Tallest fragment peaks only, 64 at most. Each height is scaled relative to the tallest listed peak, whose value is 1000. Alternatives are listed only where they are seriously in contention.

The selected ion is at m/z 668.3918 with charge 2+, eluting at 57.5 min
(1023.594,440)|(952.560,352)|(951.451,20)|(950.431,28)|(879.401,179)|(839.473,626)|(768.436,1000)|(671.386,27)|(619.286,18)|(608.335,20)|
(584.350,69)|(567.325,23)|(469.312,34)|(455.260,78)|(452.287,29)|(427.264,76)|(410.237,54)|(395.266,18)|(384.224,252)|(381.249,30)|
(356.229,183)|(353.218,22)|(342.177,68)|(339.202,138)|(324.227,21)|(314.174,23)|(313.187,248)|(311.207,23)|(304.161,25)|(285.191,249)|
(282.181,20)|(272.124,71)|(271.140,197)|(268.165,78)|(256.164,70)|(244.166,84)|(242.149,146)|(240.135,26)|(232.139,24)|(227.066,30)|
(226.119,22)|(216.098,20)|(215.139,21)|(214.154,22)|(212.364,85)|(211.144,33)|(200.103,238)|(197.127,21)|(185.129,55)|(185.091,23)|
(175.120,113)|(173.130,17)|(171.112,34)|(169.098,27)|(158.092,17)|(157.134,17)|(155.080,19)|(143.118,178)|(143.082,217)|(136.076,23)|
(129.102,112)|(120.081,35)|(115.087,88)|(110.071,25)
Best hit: AAGIAIAPSPAALGR, high
Mods: none | Molecular formula: C59H102N18O17 | Monoisotopic mass: 1334.7670 Da | Precursor error: +1.5 ppm | Explained intensity: 74% | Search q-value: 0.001 | Measured neutral mass: 1334.769 Da
Marked peaks: 768.436: y8; 839.473: y9; 1023.594: y11; 952.560: y10; 384.224: b5; 285.191: a4; 313.187: b4; 200.103: b3; 143.082: b2; 356.229: a5; 143.118: GI-CO internal; 242.149: AGI internal; 175.120: y1; 115.087: a2; 256.164: AIA internal; 584.350: y6; 185.129: IA internal; 410.237: PAALG internal; 171.112: GI internal; 169.098: AP internal; 671.386: y7; 240.135: PAA internal; 232.139: y2; 567.325: y6-NH3; 185.091: PS internal; 353.218: AIAP internal; 282.181: IAP internal; 157.134: IA-CO internal; 158.092: y1-NH3

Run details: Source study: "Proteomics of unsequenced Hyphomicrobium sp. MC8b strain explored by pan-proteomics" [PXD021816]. Sample origin: Hyphomicrobium sp. MC8b. Sample conditions: strain: MC8b; material: cells; medium: mineral minimal medium; time: exponential phase; genome: PRJEB40967. Digestion was done with trypsin. Note that the instrument was Q Exactive HF.